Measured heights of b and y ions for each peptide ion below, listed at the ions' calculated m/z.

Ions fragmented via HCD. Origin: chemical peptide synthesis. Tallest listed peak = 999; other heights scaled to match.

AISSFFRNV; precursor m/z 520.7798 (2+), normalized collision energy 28
118.086(4) y1
185.128(207) b2
232.129(6) y2
272.160(36) b3
341.687(21) y5++
359.193(4) b4
385.203(3) y6++
388.230(33) y3
428.719(8) y7++
462.240(4) b8++
485.261(5) y8++
506.261(2) b5
535.299(142) y4
653.329(2) b6
682.367(134) y5
769.399(170) y6
809.430(13) b7
856.431(999) y7
923.473(7) b8
969.515(6) y8

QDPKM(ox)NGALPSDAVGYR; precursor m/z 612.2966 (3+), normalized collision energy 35
175.119(123) y1
244.093(108) b2
338.182(17) y2
341.146(14) b3
365.663(6) b6++
394.174(19) b7++
395.204(133) y3
429.692(30) b8++
432.714(337) y8++
489.256(17) y9++
494.272(104) y4
565.309(367) y5
680.336(206) y6
730.319(12) b6
749.354(31) b15++
767.368(380) y7
787.340(15) b7
796.398(10) y15++
858.377(49) b8
864.421(999) y8
971.461(14) b9
977.505(66) y9
1048.542(14) y10
1105.564(9) y11
1219.607(7) y12

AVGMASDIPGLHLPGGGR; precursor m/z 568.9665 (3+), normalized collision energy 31
171.113(291) b2
175.119(75) y1
228.134(335) b3
347.193(35) y7++
403.735(19) y8++
432.246(38) y9++
443.236(548) y5
480.772(999) y10++
537.314(264) y11++
556.320(182) y6
594.828(45) y12++
638.344(248) y13++
673.862(274) y14++
693.379(174) y7
767.893(283) y16++
806.463(24) y8
863.485(102) y9
960.537(864) y10
1073.621(41) y11
1188.648(21) y12
1275.680(17) y13

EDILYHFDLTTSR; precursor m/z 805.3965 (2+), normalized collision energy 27
175.119(85) y1
245.077(163) b2
358.161(504) b3
471.245(211) b4
488.746(307) y8++
570.278(448) y9++
577.330(140) y5
626.820(323) y10++
634.308(75) b5
683.362(543) y11++
692.357(225) y6
740.875(72) y12++
771.367(146) b6
839.426(604) y7
976.485(999) y8
1033.463(75) b8
1139.548(699) y9
1252.632(163) y10

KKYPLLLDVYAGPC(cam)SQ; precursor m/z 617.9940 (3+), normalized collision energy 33
129.102(293) b2++
147.076(999) y1
234.108(804) y2
257.197(40) b2
315.702(34) b5++
372.244(71) b6++
394.139(54) y3
420.261(86) b3
428.786(33) b7++
486.300(184) b8++
491.192(172) y4
535.834(95) b9++
548.213(157) y5
617.366(179) b10++
619.250(51) y6
630.397(60) b5
652.884(73) b11++
681.395(218) b12++
729.921(36) b13++
743.481(99) b6
782.314(34) y7
809.937(45) b14++
853.453(24) b15++
856.565(46) b7
971.592(47) b8
1070.661(59) b9
1233.724(30) b10
1304.761(32) b11

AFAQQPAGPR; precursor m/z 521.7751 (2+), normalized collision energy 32
175.119(109) y1
219.113(414) b2
249.145(74) y5++
272.172(48) y2
290.150(123) b3
329.193(92) y3
377.204(59) y7++
400.230(34) y4
412.722(40) y8++
418.208(82) b4
486.257(41) y9++
497.283(999) y5
546.267(104) b5
625.342(422) y6
753.400(268) y7
824.437(545) y8

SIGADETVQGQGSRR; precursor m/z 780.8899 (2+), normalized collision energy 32
175.119(198) y1
201.123(80) b2
258.145(94) b3
329.182(29) b4
444.244(17) y8++
494.768(242) y9++
559.289(999) y10++
573.251(32) b6
616.803(39) y11++
652.321(61) y12++
660.354(40) y6
674.299(22) b7
680.832(125) y13++
773.368(91) b8
788.412(31) y7
887.481(30) y8
1386.661(54) b14

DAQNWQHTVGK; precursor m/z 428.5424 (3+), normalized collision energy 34
147.113(790) y1
187.071(370) b2
204.134(999) y2
271.158(41) y5++
303.203(168) y3
315.130(41) b3
404.250(227) y4
428.227(189) y7++
485.249(128) y8++
541.309(209) y5
669.368(102) y6
855.447(55) y7

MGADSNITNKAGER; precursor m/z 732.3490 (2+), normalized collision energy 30
175.119(154) y1
189.069(209) b2
260.106(140) b3
304.162(25) y2
361.183(234) y3
375.133(205) b4
388.206(9) y7++
432.220(281) y4
444.749(10) y8++
462.165(55) b5
501.770(51) y9++
545.286(475) y10++
560.315(135) y5
576.208(78) b6
602.799(269) y11++
638.318(269) y12++
666.829(518) y13++
674.358(246) y6
689.292(129) b7
775.406(999) y7
790.340(26) b8
888.490(319) y8
904.383(18) b9
1002.533(285) y9
1032.478(27) b10
1089.565(305) y10
1103.515(53) b11
1204.592(156) y11
1275.629(36) y12
1289.579(46) b13
1332.650(80) y13